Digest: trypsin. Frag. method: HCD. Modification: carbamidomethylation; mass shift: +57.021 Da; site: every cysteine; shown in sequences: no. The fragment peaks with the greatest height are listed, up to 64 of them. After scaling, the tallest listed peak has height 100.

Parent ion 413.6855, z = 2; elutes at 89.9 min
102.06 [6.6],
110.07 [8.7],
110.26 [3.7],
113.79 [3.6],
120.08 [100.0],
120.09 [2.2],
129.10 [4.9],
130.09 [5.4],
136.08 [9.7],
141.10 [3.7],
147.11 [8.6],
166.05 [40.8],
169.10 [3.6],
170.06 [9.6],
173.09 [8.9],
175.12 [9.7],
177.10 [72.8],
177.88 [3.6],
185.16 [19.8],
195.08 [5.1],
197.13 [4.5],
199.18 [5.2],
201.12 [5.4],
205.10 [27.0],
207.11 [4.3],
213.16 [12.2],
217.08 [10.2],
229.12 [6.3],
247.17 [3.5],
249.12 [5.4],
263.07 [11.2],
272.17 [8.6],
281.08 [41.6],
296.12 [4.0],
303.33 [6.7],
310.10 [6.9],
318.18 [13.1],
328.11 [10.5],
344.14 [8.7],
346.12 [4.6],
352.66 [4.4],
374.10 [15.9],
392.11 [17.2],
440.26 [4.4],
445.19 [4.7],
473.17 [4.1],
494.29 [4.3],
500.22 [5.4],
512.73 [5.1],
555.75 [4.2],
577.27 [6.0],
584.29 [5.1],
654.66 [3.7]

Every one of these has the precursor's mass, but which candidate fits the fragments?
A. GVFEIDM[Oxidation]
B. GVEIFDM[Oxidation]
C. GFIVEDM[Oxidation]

The peptide is GFIVEDM[Oxidation] (C).

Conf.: 90%
Annotated peaks: 102.06: immonium E, 120.08: immonium F, 166.05: y1+, 177.10: a2+, 185.16: int IV-CO, 201.12: int VE-CO, 205.10: b2+, 213.16: int IV, 217.08: y2-CH4SO+, 229.12: int VE, 263.07: y2-H2O+, 281.08: y2+, 318.18: b3+, 344.14: int VED, 346.12: y3-CH4SO+, 392.11: y3-H2O+, 445.19: y4-CH4SO+